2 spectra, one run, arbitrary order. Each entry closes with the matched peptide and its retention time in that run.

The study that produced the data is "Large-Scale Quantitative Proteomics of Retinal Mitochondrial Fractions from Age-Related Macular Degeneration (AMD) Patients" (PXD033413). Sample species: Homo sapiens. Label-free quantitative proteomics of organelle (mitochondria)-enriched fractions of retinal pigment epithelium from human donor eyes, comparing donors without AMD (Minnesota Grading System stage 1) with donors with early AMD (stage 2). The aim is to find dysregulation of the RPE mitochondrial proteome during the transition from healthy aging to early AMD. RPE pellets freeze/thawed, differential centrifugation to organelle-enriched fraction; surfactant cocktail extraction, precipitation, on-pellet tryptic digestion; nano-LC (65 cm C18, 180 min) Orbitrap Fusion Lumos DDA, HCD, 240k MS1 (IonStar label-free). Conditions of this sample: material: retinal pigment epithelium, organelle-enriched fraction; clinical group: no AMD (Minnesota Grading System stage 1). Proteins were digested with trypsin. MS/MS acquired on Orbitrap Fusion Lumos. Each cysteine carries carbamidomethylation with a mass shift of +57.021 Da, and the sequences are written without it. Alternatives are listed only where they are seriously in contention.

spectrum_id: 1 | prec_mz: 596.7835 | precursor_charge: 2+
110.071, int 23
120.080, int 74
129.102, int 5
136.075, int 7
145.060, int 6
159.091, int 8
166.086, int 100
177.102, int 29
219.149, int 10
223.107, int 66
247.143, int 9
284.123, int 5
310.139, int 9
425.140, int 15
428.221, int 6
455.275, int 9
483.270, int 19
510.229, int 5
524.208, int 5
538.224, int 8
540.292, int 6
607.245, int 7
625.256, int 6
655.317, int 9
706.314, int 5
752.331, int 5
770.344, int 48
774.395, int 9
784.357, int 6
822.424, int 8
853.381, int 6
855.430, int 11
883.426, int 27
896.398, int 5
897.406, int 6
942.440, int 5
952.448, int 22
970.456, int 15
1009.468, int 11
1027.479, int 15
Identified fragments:
immonium H: 110.071
immonium F: 120.080
internal-SG: 145.060
y1: 166.086
a2: 219.149
y2: 223.107
b2: 247.143
y3: 310.139
internal-HGDD: 425.140
a4: 455.275
b4: 483.270
b5: 540.292
b6: 655.317
b7-H2O: 752.331
b7: 770.344
a8: 855.430
b8: 883.426
b9-H2O: 952.448
b9: 970.456
b10-H2O: 1009.468
b10: 1027.479
Matches:
- VFVHGDDLSGF - very strong, 99%
RT: 75.1 min

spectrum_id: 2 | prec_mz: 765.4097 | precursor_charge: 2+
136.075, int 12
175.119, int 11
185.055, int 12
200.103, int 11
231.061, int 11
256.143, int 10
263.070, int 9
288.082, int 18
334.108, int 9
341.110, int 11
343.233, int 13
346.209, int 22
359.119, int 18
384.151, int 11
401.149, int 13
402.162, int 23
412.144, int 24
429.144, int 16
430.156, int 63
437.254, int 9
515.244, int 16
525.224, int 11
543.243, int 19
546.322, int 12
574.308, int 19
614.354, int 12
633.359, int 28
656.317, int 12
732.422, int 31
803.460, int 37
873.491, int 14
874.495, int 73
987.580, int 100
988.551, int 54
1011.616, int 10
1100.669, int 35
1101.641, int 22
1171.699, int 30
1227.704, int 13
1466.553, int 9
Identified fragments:
internal-AQ: 200.103
b2: 231.061
b3: 288.082
b4-H2O: 341.110
y3: 346.209
b4: 359.119
a5: 402.162
b5-H2O: 412.144
b5: 430.156
a6: 515.244
b6-H2O: 525.224
b6: 543.243
y5: 546.322
y6: 633.359
b7: 656.317
y7: 732.422
y8: 803.460
y9: 874.495
y10: 987.580
y11: 1100.669
y12: 1171.699
Matches:
- N(+0.98)DGAAILAAVSSIAQK - very strong, 99%
RT: 140.5 min